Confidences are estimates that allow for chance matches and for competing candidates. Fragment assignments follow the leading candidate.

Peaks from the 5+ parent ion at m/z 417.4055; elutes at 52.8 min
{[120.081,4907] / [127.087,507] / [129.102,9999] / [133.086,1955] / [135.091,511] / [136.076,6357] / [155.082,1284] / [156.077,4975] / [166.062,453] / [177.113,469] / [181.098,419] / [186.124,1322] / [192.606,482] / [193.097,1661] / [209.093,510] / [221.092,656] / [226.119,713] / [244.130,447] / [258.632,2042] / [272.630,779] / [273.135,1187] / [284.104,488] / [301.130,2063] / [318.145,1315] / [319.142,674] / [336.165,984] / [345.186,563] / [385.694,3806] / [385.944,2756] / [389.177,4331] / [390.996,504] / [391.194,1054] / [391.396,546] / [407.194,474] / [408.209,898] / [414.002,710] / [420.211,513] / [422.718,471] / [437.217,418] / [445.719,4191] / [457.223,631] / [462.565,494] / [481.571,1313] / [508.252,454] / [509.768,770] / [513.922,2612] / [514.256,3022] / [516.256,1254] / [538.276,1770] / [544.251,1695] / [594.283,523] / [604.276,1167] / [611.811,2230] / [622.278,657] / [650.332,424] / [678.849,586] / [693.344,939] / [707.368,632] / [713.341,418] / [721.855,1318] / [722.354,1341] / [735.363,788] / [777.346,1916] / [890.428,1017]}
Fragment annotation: y1 at 156.077; y2 at 319.142; y6 at 777.346; y6^2+ at 389.177; y7 at 890.428; y7^2+ at 445.719; y8^2+ at 509.768; y9^2+ at 538.276; y10^2+ at 611.811; y10^3+ at 408.209; y11^2+ at 693.344; y11^3+ at 462.565; y12^2+ at 721.855; y12^3+ at 481.571; y13^3+ at 513.922; b2 at 244.130; b3 at 407.194; b4 at 544.251; b4^2+ at 272.630; y2-18 at 301.130; y12-17^2+ at 713.341; b2-18 at 226.119; a4 at 516.256; parent-17^5+ at 414.002; int PG-28 at 127.087; int PG at 155.082; int GK at 186.124; int GY-28 at 193.097; int GY at 221.092; int PGY at 318.145; int PGYFGK at 650.332; imm F at 120.081; imm Y at 136.076; y13^3+ isotope at 514.256; y12^2+ isotope at 722.354
Possible identities:
#1 DKYHPGYFGKLGMRNYH 0.99
Modified residues: none
Molecular formula: C96H135N27O24S
Calculated monoisotopic mass: 2081.9894 Da
Error: +0.8 ppm
Matched intensity: 63%
Bonds covered: 12 of 16
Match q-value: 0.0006
From protein: Large ribosomal subunit protein uL15 (LOC113508582, A0A7E5X521)
Protein positions: 46-62

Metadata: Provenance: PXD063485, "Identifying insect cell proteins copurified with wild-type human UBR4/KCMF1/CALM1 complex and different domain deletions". Species: Trichoplusia ni. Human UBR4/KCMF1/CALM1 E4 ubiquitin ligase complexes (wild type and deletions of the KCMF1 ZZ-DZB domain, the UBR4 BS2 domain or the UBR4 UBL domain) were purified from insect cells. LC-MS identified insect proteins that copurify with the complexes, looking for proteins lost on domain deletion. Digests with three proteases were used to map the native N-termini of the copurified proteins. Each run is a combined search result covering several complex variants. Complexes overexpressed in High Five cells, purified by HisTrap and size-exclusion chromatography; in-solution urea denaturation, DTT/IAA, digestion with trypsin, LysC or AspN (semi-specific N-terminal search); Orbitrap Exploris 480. Conditions of this sample: strain: High Five cells; material: purified recombinant human UBR4/KCMF1/CALM1 complex with copurified insect proteins; extract: HisTrap affinity and size-exclusion purification. The protease used was Asp-N. Spectra were recorded on Orbitrap Exploris 480 using HCD fragmentation.